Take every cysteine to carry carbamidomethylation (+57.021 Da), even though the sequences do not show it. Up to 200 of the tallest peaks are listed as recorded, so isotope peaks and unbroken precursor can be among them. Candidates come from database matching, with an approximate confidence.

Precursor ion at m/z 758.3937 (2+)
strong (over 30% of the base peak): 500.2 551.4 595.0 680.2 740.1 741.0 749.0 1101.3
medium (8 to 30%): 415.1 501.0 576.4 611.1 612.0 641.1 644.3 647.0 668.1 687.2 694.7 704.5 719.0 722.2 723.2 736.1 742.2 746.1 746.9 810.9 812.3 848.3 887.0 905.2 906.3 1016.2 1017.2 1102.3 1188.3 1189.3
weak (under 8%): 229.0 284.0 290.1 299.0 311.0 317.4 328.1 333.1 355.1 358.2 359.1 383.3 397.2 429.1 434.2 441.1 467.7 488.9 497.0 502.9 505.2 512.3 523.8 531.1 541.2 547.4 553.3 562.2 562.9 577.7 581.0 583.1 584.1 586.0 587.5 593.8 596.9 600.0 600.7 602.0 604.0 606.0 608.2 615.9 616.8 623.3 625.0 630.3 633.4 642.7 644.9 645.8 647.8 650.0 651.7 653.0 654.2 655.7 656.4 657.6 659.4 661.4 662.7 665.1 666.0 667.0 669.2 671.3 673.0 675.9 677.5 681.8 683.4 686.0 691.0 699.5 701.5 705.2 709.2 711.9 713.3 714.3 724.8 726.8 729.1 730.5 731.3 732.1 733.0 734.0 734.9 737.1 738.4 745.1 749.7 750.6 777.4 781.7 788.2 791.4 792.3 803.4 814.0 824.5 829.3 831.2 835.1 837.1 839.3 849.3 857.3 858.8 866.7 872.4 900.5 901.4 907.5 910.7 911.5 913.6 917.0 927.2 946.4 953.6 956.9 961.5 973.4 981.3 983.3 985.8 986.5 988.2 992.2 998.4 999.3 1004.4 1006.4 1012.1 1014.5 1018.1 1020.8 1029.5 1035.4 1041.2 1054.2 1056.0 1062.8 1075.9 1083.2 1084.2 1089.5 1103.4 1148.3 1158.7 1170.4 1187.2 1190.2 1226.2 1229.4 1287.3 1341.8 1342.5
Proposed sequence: VEVSPVGGSGFPIDR, probability 99%
Mods: none
Calculated monoisotopic mass: 1514.7729 Da
Error: -0.0 ppm
Intensity explained: 33%
Bond coverage: 8 of 14
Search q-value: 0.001
Taxon: Ceratopteris richardii
Neutral mass: 1514.773 Da
Residues whose order the peaks leave open: V1-E2, P5-V6, G8-S9, P12-R15
Assignments:
y4: 500.2
y5: 647.0
y8: 848.3
y9: 905.2
y11: 1101.3
y11++: 551.4
y12: 1188.3
y12++: 595.0
y13++: 644.3
b4: 415.1
b6: 611.1
b7: 668.1
b9: 812.3
b11: 1016.2
y6-NH3: 687.2
precursor-H2O++: 749.0
y4 M+1: 501.0
b7 M+1: 669.2
y8 M+1: 849.3
y9 M+1: 906.3
b11 M+1: 1017.2
y11 M+1: 1102.3
y12 M+1: 1189.3

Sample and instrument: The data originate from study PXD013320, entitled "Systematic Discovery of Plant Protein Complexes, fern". The sample was obtained from Ceratopteris richardii. Sample details: run type: fraction series; material: frond extract; extract: native extract, size exclusion chromatography. enzyme=trypsin. For these measurements the instrument was Orbitrap Fusion. Expect fragment mass errors of up to 0.5 m/z.